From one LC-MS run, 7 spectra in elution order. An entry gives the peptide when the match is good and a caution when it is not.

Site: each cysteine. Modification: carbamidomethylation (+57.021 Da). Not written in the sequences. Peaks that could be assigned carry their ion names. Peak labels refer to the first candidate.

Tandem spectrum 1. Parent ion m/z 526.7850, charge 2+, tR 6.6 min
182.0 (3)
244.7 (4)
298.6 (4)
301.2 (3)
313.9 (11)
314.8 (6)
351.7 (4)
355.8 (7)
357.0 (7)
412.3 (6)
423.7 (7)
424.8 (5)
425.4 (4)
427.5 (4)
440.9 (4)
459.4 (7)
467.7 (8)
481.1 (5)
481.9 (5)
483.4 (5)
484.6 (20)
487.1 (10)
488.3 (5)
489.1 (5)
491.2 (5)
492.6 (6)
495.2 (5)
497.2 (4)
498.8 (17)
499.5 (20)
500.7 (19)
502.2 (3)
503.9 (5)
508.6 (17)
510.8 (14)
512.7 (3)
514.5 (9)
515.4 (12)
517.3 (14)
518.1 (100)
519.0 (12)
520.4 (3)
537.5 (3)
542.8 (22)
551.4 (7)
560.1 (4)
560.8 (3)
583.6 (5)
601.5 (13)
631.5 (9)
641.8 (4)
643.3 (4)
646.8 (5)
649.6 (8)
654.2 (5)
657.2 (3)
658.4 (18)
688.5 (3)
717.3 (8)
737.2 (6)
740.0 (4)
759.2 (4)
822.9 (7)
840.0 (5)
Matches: no reliable match

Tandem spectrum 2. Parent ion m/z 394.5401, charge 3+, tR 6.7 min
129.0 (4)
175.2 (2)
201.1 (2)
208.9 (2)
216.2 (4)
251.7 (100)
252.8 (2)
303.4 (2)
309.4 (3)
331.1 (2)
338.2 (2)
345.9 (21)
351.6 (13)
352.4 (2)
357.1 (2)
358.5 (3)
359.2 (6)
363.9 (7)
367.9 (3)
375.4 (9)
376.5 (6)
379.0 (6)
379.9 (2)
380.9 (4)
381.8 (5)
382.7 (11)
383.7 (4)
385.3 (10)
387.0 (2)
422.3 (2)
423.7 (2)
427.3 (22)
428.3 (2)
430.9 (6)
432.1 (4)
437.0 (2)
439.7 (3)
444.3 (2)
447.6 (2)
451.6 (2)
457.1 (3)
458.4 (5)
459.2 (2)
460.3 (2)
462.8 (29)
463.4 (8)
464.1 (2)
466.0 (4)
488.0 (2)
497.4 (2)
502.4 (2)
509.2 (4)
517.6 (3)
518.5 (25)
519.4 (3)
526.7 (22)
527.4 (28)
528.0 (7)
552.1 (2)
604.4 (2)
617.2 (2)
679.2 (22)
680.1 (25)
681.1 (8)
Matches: no reliable match

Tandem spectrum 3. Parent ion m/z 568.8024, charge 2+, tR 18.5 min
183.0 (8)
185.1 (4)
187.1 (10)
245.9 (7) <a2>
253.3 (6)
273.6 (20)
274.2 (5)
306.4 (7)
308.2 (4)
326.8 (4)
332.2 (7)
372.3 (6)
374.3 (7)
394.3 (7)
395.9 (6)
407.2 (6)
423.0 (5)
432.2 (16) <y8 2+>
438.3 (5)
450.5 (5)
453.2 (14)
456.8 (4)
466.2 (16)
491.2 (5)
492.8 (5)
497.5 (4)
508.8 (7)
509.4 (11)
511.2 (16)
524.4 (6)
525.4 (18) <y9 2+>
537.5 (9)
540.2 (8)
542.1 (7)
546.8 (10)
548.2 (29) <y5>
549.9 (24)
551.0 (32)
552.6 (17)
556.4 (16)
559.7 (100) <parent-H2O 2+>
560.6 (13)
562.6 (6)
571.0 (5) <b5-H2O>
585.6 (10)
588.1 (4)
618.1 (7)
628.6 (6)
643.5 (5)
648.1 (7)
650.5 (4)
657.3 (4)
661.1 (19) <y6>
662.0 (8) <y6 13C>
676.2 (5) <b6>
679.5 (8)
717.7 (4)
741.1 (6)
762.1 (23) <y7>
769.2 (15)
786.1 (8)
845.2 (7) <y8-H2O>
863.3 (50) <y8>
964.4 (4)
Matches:
1. SWTTLSEKGK (95%)
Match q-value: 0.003

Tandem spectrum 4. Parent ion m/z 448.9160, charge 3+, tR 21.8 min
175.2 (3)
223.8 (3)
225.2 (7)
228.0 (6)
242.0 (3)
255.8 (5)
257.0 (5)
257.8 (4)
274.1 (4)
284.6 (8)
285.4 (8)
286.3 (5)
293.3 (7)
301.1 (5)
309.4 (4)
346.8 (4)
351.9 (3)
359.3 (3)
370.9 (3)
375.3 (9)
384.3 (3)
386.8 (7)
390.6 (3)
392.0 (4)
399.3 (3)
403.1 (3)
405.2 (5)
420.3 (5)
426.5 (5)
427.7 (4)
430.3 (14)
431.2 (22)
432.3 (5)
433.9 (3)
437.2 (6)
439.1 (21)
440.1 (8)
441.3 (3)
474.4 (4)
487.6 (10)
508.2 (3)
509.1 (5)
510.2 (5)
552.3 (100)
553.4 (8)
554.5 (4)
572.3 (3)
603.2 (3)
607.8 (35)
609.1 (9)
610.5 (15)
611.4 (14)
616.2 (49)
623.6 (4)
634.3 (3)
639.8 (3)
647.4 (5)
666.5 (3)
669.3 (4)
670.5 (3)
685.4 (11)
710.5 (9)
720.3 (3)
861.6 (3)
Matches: unknown

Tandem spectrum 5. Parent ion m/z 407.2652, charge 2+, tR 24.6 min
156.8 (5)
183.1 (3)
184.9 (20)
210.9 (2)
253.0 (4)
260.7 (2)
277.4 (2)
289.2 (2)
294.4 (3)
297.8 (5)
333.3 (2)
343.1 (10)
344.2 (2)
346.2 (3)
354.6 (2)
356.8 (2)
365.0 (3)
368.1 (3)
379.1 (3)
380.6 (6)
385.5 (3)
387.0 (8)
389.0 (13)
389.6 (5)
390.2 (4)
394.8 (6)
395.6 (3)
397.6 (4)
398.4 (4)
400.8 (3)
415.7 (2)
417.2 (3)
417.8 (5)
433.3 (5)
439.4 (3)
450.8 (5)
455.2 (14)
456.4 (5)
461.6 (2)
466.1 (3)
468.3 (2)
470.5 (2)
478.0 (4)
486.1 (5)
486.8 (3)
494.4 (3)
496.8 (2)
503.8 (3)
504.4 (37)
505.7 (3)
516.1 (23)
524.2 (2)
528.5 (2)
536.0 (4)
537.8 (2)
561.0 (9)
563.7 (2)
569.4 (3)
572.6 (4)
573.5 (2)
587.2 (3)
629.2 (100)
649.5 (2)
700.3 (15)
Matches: unidentified

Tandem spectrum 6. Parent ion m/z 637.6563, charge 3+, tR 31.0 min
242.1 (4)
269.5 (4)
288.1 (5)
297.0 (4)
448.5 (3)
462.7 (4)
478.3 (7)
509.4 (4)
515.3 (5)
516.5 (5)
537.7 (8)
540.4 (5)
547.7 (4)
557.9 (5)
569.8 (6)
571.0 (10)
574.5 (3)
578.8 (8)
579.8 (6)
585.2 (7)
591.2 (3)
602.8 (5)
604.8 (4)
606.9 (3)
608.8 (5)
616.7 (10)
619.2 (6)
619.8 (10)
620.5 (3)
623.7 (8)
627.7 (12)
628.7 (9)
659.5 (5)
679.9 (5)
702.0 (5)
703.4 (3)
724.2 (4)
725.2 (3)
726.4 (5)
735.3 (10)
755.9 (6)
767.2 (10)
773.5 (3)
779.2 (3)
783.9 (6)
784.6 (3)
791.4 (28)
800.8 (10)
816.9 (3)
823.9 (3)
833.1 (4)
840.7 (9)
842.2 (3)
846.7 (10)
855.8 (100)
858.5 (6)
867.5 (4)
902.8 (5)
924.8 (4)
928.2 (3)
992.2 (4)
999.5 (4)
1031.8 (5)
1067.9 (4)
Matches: none found

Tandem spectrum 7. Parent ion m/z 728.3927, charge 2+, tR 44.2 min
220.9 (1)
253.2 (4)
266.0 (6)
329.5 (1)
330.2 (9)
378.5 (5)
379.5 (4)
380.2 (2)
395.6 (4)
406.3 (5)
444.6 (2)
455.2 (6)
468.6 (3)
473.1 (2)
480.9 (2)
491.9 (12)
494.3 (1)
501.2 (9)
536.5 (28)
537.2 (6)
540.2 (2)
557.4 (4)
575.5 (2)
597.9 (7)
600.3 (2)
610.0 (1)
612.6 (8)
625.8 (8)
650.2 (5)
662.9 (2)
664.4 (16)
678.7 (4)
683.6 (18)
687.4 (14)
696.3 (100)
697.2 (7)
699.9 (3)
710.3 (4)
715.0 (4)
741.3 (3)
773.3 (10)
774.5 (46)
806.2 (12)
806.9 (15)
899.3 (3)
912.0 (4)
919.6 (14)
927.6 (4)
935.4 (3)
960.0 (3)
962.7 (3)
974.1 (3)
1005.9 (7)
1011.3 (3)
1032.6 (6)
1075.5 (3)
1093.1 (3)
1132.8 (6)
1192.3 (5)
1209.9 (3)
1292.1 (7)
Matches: no peptide assigned

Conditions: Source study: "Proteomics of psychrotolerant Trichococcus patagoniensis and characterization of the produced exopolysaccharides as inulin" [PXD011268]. Species: Trichococcus patagoniensis. Enzymatic digestion was performed using trypsin. For these measurements the instrument was LTQ Orbitrap and fragmentation was done by CID. Fragment masses are of low resolution, good to about 0.5 m/z.